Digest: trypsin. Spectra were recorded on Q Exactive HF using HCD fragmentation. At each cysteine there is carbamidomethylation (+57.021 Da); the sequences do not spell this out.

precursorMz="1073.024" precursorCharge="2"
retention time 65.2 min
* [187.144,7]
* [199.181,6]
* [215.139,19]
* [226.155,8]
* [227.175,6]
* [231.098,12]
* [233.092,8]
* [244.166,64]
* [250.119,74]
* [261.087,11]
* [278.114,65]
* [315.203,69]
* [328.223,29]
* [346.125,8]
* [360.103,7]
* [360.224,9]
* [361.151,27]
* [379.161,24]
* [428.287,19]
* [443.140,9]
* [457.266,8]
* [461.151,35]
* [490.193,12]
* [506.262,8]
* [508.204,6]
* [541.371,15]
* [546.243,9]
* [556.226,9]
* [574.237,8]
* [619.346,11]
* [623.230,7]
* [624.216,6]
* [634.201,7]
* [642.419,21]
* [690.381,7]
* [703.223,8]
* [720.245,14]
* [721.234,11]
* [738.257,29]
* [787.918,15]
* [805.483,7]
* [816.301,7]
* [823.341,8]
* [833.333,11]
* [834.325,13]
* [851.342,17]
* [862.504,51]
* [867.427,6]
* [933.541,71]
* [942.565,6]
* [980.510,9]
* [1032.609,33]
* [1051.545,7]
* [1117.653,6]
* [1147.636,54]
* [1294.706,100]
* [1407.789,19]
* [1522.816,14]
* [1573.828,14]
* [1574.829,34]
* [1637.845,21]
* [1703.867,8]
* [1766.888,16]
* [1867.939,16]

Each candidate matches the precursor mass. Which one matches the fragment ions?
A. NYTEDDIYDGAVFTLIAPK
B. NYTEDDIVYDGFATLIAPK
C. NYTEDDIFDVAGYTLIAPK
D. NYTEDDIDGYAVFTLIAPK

Option C. b and y ions matched in the spectrum: 17 for A, 17 for B, 22 for C and 17 for D.

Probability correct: 0.99
Peak identities: 187.144: internal-TL-28 | 199.181: internal-LI-28 | 215.139: internal-TL | 226.155: y2-18 | 227.175: internal-LI | 231.098: internal-TE | 244.166: y2 | 250.119: a2 | 261.087: b2-17 | 278.114: b2 | 315.203: y3 | 328.223: internal-TLI | 346.125: internal-TED | 360.103: internal-EDD | 361.151: b3-18 | 379.161: b3 | 428.287: y4 | 461.151: internal-TEDD | 490.193: b4-18 | 508.204: b4 | 541.371: y5 | 623.230: b5 | 642.419: y6 | 720.245: b6-18 | 721.234: b6-17 | 738.257: b6 | 805.483: y7 | 823.341: a7 | 833.333: b7-18 | 851.342: b7 | 862.504: y8 | 933.541: y9 | 1032.609: y10 | 1147.636: y11 | 1294.706: y12 | 1407.789: y13 | 1522.816: y14 | 1637.845: y15 | 1766.888: y16 | 1867.939: y17